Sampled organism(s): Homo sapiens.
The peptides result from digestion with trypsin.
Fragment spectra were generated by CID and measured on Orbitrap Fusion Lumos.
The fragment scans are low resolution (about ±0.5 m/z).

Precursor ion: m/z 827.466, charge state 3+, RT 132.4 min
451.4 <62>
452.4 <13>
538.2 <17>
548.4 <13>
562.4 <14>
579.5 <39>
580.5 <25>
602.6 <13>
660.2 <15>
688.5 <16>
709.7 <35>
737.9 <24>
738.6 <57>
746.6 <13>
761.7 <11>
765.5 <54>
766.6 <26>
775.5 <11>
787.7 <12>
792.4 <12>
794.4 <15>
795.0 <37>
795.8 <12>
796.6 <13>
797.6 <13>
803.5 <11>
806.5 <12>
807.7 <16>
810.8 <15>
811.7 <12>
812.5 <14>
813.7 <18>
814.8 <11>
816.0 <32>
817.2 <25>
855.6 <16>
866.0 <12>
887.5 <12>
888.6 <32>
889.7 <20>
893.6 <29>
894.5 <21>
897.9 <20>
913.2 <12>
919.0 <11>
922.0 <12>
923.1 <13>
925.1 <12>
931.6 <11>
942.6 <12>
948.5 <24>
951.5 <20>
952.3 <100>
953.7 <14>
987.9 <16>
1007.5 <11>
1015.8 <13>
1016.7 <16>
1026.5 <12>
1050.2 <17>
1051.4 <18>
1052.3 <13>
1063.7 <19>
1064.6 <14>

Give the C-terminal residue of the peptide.
Lysine, written K.

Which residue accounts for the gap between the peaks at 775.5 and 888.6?
Difference 113.1, in line with leucine or isoleucine (L/I) (residue mass 113.1).

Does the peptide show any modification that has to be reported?
Yes, it bears a TMTpro tag on the N-terminus and a TMTpro tag on K16.

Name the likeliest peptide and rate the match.
(tmtpro)-QLAASLWEDVGLQWQK(tmtpro)
ID confidence: 99%

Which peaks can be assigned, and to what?
  451.4 y1
  452.4 y1 isotope
  562.4 y2-NH3
  579.5 y2
  602.6 b8^2+
  660.2 b9^2+
  688.5 b4
  709.7 b10^2+
  765.5 y3
  766.6 y3 isotope
  775.5 b5
  888.6 b6
  889.7 b6 isotope
  893.6 y4
  894.5 y4 isotope
  1015.8 b15^2+ or y15-H2O^2+
  1063.7 y6
  1064.6 y6 isotope